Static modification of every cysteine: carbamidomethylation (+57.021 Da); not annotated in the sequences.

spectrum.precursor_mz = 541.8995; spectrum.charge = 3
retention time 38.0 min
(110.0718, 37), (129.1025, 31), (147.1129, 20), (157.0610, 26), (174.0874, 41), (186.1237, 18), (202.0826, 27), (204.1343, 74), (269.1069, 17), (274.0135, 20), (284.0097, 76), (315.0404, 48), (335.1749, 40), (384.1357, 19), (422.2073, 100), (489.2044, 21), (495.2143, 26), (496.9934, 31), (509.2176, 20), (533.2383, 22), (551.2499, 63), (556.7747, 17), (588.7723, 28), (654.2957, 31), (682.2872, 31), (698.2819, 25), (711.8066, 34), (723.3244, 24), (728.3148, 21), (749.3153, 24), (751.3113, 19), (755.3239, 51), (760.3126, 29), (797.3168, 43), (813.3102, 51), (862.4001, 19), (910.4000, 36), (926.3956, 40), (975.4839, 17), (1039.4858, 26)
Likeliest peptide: NSDMHLLDM[+15.9949]ESMGK (95%)
Modifications: oxidation on M9 | Theoretical neutral mass: 1622.6739 Da | Matched intensity: 65% | Bond coverage: 12 of 13 | Protein's organism: Homo sapiens | Neutral mass: 1622.677 Da
Assigned peaks:
| m/z | ion |
|---|---|
| 147.1129 | y1 +K |
| 204.1343 | y2 +G |
| 335.1749 | y3 +M |
| 422.2073 | y4 +S |
| 551.2499 | y5 +E |
| 813.3102 | y7 +DM[+15.9949] |
| 1039.4858 | y9 +LL |
| 588.7723 | y10^2 +H |
| 654.2957 | y11^2 +M |
| 711.8066 | y12^2 +D |
| 755.3239 | y13^2 +S |
| 202.0826 | b2 +NS |
| 926.3956 | b8 |
| 129.1025 | y1-18 |
| 186.1237 | y2-18 |
| 533.2383 | y5-18 |
| 749.3153 | y7-64 |
| 862.4001 | y8-64 |
| 975.4839 | y9-64 |
| 556.7747 | y10-64^2 |
| 723.3244 | y13-64^2 |
| 174.0874 | a2 |
| 269.1069 | internal-MH |
| 384.1357 | internal-DMH |
| 110.0718 | imm(H) |

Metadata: Sample from Homo sapiens. Digestion enzyme: trypsin. Fragmented using HCD.